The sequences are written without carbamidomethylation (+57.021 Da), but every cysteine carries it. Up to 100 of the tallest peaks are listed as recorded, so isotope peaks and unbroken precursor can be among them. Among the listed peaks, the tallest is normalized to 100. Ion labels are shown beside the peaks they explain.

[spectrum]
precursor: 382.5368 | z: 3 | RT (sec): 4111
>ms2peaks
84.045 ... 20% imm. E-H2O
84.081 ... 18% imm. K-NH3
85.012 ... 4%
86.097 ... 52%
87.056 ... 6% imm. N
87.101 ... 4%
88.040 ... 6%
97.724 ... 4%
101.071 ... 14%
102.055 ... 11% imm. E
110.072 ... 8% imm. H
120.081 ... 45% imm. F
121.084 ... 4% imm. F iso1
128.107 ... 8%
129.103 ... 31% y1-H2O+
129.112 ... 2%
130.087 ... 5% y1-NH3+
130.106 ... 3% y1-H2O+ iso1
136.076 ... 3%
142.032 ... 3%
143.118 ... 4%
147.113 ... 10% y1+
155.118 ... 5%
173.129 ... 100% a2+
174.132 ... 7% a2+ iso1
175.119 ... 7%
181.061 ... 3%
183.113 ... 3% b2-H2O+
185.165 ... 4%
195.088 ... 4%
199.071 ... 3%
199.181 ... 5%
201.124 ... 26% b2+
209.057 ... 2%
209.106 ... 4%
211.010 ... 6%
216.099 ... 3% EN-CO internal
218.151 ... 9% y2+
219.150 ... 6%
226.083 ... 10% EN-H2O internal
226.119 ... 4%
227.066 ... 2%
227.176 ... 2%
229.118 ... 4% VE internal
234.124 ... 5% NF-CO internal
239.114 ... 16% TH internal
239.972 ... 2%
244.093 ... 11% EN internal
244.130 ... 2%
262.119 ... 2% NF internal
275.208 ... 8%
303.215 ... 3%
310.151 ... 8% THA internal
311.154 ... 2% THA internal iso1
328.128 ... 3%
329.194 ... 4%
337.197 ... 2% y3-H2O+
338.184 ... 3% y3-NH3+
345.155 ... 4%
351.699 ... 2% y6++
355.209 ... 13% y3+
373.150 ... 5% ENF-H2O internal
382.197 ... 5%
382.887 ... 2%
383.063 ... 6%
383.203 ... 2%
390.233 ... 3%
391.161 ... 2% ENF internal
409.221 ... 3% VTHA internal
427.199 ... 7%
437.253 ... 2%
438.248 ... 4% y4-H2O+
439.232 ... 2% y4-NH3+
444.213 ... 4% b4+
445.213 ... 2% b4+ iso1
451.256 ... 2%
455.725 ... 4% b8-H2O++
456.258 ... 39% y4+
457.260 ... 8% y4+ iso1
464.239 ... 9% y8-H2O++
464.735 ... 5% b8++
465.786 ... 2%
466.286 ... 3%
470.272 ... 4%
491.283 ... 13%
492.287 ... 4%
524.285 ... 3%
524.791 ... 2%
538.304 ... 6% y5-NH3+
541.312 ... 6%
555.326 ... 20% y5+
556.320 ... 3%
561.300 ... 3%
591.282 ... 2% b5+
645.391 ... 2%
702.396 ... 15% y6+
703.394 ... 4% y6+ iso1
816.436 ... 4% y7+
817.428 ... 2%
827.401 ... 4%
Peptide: TVENFVTHAK
Confidence in the match: secure, 99%
PTMs: none
Theoretical neutral mass: 1144.5877 Da
Mass error: +0.8 ppm
Bond coverage: 8 of 9
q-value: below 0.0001
Protein match: Putative peptidyl-prolyl cis-trans isomerase (SAV0954, Q99VD4)
Residues: 39-48
Species: Staphylococcus aureus
Order not shown by the fragments: T1-V2

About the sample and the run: Sample species: Staphylococcus aureus. Experimental condition: material: cytoplasmic proteins; method: label-free nanoLC-MS/MS. Enzymatic digestion was performed using trypsin.